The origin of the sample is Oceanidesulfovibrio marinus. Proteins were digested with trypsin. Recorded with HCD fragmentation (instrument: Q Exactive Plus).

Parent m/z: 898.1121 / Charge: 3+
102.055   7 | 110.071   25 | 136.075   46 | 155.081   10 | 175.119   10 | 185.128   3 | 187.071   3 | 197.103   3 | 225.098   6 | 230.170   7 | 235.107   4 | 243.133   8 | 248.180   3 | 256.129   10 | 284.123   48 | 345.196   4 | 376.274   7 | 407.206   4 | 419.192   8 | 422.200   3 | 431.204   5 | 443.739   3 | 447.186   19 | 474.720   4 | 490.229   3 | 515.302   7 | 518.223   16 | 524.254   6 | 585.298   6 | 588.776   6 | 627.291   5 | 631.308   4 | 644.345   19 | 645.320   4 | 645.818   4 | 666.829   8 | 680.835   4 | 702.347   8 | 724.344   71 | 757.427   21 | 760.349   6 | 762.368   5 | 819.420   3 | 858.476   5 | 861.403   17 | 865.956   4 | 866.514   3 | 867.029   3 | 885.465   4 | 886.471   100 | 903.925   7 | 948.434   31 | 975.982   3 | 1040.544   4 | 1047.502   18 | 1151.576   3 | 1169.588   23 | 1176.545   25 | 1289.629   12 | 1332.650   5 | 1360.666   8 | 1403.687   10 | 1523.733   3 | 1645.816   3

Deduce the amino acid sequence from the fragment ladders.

The precursor's neutral mass is 2691.314 Da, given m/z 898.1121 and charge 3+.

Stepping through the y ions from the C-terminus, beginning from water plus a proton (19.018):
y1 175.119: +156.101 = R
y3 407.206: +232.087 = maybe M + T; order not shown
y5 627.291: +220.085 = maybe G + Y; order not shown
y6 724.344: +97.053 = P
y7 861.403: +137.059 = H
y8 948.434: +87.031 = S
y9 1047.502: +99.068 = V
y10 1176.545: +129.043 = E
y11 1289.629: +113.084 = L/I
y12 1360.666: +71.037 = A
y13 1523.733: +163.067 = Y
Last y ion to whole peptide (MH+): 1168.59 = a gap of unknown composition

In the b series, reading runs from the N-terminus and begins at a proton (1.007):
b1 345.196: +344.189 = D with the terminal +229.16
b3 515.302: +170.106 = maybe A + V, or G + L/I; order not shown
b4 644.345: +129.043 = E
b5 757.427: +113.082 = L/I
b6 886.471: +129.044 = E
b8 1040.544: +154.073 = maybe G + P; order not shown
b9 1169.588: +129.044 = E
b10 1332.650: +163.062 = Y
b11 1403.687: +71.037 = A
b13 1645.816: +242.129 = maybe E + L/I; order not shown

The steps fix [TMT6plex]-D{170.106}ELE{154.073}EYALEVSHP{220.085}{232.087}R, where a mass stands for residues that they leave open. L is written for L/I.

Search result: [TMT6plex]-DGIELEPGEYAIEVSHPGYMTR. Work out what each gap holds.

Gap 170.106 -> GI (170.106)
Gap 154.073 -> PG (154.074)
Gap 220.085 -> GY (220.085)
Gap 232.087 -> MT (232.088)
The peptide's calculated mass is 2691.305 Da.

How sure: confident
Peaks accounted for: imm(E) = 102.055, imm(H) = 110.071, imm(Y) = 136.075, int. PG = 155.081, y1 = 175.119, int. AI = 185.128, int. GE = 187.071, int. SH-CO = 197.103, int. SH = 225.098, cleaved tag = 230.170, int. YA = 235.107, int. IE = 243.133, int. EPG = 284.123, b1 = 345.196, y3 = 407.206, y7-H2O^2+ = 422.200, y7^2+ = 431.204, int. PGEY = 447.186, y8^2+ = 474.720, b3 = 515.302, int. PGEYA = 518.223, y9^2+ = 524.254, y10^2+ = 588.776, y5 = 627.291, int. PGEYAI = 631.308, b4 = 644.345, y11^2+ = 645.320, y11^2+ M+1 = 645.818, y12^2+ = 680.835, y6 = 724.344, b5 = 757.427, y13^2+ = 762.368, a6 = 858.476, y7 = 861.403, b6 = 886.471, y16^2+ = 903.925, y8 = 948.434, b16-H2O^2+ = 975.982, b8 = 1040.544, y9 = 1047.502, b9-H2O = 1151.576, b9 = 1169.588, y10 = 1176.545, y11 = 1289.629, b10 = 1332.650, y12 = 1360.666, b11 = 1403.687, y13 = 1523.733, b13 = 1645.816